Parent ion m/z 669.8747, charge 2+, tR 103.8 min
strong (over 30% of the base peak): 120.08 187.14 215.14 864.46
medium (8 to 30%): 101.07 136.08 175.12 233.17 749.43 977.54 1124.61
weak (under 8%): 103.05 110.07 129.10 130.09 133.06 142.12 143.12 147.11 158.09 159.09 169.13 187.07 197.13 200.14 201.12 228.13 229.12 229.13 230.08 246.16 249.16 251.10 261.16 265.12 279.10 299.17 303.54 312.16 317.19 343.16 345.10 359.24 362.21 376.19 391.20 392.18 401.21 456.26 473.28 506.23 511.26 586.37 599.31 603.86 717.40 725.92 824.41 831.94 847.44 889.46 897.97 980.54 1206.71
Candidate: TLFIDYINLAR
Confidence: 0.99
Mods: none; Precursor error: +0.4 ppm; Matched intensity: 81%; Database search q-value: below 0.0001; Precursor neutral mass: 1337.735 Da; Order not shown by the fragments: T1-L2
Annotated peaks: imm F (120.08) | imm Y (136.08) | y1-NH3 (158.09) | y1 (175.12) | a2 (187.14) | b2-H2O (197.13) | internal IN-CO (200.14) | internal ID-CO (201.12) | b2 (215.14) | internal IN (228.13) | internal ID (229.12) | y2-NH3 (229.13) | internal LF-CO (233.17) | y2 (246.16) | internal DY-CO (251.10) | internal LF (261.16) | internal DY (279.10) | internal NLA (299.17) | y3 (359.24) | b3 (362.21) | internal FID (376.19) | internal YIN (391.20) | internal IDY (392.18) | y4-NH3 (456.26) | y4 (473.28) | internal DYIN (506.23) | y5 (586.37) | y6 (749.43) | y7-NH3 (847.44) | y7 (864.46) | y8 (977.54) | y9 (1124.61)

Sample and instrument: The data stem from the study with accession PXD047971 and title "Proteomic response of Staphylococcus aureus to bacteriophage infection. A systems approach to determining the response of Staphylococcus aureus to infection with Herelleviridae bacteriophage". The sample material stems from Staphylococcus aureus. Sample details: strain: SA191REV (sequence type 239); material: cells; medium: LB. Protease: trypsin. Instrument used: Q Exactive HF.